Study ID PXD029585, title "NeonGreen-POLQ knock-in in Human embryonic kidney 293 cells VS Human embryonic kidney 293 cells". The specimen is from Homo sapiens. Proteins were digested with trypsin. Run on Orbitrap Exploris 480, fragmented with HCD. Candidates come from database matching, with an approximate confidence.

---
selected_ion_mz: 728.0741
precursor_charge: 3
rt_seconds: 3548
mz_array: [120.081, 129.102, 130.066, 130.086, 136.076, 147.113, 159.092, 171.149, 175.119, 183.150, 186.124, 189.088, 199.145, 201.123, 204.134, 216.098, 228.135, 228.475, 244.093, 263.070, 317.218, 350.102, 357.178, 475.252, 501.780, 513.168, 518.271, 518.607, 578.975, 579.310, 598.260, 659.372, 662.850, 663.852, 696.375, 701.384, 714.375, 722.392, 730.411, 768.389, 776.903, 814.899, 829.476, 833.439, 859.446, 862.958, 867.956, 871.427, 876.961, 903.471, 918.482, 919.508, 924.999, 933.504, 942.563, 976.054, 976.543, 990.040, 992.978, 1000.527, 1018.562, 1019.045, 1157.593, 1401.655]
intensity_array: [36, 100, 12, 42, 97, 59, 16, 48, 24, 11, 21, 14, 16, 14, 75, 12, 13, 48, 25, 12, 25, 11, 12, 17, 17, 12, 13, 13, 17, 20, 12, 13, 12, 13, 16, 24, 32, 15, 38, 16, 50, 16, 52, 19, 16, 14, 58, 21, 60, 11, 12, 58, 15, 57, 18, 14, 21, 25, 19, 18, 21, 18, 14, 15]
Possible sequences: {"GTLRRDFNHINVELSLLGK": "90%"}
Mods: none
Share of listed intensity explained: 42%
Protein: Large ribosomal subunit protein uL6 (RPL9, P32969)
Taxon: Homo sapiens
Matched peaks: {"y1-H2O": 129.102, "y2": 204.134, "b15^2+": 876.961, "y1": 147.113, "b15-H2O^2+": 867.956, "b16^2+": 933.504, "b13^2+": 776.903, "y1-NH3": 130.086, "F immonium": 120.081, "b17^2+": 990.040, "y3": 317.218, "y2-H2O": 186.124, "b18^2+": 1018.562, "b14^2+": 833.439, "b13-NH3^2+": 768.389, "b16-NH3^2+": 924.999, "p-NH3^3+": 722.392, "b11^2+": 662.850}